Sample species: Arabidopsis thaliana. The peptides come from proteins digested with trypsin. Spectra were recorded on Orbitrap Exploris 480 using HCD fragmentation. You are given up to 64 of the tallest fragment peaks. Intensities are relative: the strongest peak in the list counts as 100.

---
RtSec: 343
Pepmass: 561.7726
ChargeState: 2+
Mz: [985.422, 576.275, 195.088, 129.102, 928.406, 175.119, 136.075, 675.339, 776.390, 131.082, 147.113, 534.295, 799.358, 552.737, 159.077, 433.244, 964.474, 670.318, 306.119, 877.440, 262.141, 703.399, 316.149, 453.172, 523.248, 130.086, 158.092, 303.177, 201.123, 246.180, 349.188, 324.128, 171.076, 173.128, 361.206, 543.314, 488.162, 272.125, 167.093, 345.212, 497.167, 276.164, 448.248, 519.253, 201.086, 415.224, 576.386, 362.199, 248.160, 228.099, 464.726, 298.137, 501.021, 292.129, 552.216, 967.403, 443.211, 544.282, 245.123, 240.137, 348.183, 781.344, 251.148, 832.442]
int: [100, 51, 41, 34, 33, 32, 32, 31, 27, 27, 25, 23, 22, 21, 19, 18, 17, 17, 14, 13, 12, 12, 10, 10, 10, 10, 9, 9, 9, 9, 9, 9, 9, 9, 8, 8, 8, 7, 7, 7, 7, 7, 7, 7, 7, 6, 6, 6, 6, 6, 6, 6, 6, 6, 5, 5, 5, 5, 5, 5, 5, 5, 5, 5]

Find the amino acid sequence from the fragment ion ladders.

Precursor (2+) at m/z 561.7726: neutral mass 1121.531 Da.

y series, read from the C-terminus, starting from water plus a proton (19.018):
y1 175.119: +156.101 = R
y2 303.177: +128.058 = Q
y4 519.253: +216.076 = possibly C + L/I, or D + T, or E + S (order not shown)
y5 576.275: +57.022 = G
y6 675.339: +99.064 = V
y7 776.390: +101.051 = T
y8 877.440: +101.050 = T
y9 964.474: +87.034 = S
MH+ exceeds the last y ion by 158.06, corresponding to possibly A + S, or G + T (order not shown)

The steps fix <158.06>STTVG<216.076>QR, where a mass stands for residues that they leave open.

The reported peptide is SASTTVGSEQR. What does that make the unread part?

158.06 Da is SA, whose residues add up to 158.069.
216.076 Da is SE, whose residues add up to 216.075.
Whole peptide: calculated 1121.531 Da, measured 1121.531.

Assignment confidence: firm, 99%
Matched peaks: y5 576.28; y1 175.12; y6 675.34; y7 776.39; a2 131.08; b2 159.08; y9 964.47; y8 877.44; y1-NH3 158.09; y2 303.18; y4 519.25; b3-H2O 228.10